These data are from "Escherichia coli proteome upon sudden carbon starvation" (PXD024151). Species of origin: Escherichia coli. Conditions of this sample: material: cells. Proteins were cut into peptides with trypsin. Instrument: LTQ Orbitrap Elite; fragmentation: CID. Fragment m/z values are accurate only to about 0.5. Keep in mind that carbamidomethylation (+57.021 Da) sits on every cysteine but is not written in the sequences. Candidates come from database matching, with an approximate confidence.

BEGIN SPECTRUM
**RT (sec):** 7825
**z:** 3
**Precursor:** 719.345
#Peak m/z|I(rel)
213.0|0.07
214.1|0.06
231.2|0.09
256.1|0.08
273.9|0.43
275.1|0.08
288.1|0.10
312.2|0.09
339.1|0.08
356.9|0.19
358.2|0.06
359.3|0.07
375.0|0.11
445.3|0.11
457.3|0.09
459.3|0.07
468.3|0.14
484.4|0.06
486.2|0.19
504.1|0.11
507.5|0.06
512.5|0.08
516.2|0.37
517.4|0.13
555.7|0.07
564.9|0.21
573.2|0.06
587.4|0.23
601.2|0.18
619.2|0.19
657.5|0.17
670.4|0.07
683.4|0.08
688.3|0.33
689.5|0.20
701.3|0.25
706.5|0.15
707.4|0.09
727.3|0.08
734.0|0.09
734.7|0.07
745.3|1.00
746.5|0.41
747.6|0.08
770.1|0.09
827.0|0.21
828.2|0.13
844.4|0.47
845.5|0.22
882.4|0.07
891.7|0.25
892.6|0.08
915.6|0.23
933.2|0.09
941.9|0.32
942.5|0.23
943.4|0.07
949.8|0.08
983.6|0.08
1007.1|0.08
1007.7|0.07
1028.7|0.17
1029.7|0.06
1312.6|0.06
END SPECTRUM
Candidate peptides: no reliable match
Precursor neutral mass: 2155.013 Da